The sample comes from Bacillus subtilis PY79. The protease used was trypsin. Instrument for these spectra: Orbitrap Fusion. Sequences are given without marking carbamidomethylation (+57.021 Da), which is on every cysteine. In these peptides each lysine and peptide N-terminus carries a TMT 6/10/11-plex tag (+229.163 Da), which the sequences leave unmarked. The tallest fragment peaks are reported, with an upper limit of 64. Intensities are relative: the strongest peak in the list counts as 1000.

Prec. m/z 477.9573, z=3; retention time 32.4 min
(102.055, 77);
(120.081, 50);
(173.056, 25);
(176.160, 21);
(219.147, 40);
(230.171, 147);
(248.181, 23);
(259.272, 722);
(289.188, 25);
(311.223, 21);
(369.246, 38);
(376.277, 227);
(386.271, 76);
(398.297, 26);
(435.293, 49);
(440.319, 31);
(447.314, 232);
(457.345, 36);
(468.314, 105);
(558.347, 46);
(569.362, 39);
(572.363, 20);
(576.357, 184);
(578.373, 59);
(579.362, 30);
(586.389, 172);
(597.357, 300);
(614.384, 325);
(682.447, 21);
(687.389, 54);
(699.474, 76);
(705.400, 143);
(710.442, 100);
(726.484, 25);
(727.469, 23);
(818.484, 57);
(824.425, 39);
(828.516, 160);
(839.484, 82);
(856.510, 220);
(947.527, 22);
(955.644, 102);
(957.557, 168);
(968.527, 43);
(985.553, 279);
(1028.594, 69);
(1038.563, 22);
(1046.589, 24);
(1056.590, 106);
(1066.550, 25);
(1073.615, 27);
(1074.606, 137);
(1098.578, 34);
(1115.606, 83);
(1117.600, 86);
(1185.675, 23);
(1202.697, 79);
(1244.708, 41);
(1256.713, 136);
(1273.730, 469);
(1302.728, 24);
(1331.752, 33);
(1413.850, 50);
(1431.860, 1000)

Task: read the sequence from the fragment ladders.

The neutral mass calculated from the precursor m/z 477.9573 and charge 3+ is 1430.850 Da.

y ions in order from the C-terminus, measured from water plus a proton (19.018):
y1 376.277: +357.259 = K(+229.16)
y2 447.314: +71.037 = A
y3 576.357: +129.043 = E
y4 705.400: +129.043 = E
y5 818.484: +113.084 = L/I
y6 947.527: +129.043 = E
y7 1046.589: +99.062 = V
Gap from the last y ion to MH+: 385.27 = R with the terminal +229.16

The b series goes from the N-terminus, and its starting value is a proton (1.007):
b1 386.271: +385.264 = R with the terminal +229.16
b3 614.384: +228.113 = perhaps D + L/I, or E + V, or M + P (order unknown)
b4 727.469: +113.085 = L/I
b5 856.510: +129.041 = E
b6 985.553: +129.043 = E
b7 1056.590: +71.037 = A
MH+ - H2O - last b ion: 357.26 = K(+229.16)

The matching peptide is RVEIEEAK; 1430.850 Da is its calculated mass. The masses do not tell L from I, so that choice is not read from the ladders.

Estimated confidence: 0.99
Identified fragments:
102.055 immonium E
230.171 cleaved tag
376.277 y1
386.271 b1
447.314 y2
457.345 a2
468.314 b2-NH3
558.347 y3-H2O
576.357 y3
586.389 a3
597.357 b3-NH3
614.384 b3
687.389 y4-H2O
699.474 a4
705.400 y4
710.442 b4-NH3
727.469 b4
818.484 y5
828.516 a5
839.484 b5-NH3
856.510 b5
947.527 y6
957.557 a6
968.527 b6-NH3
985.553 b6
1028.594 y7-H2O
1046.589 y7
1056.590 b7
1431.860 parent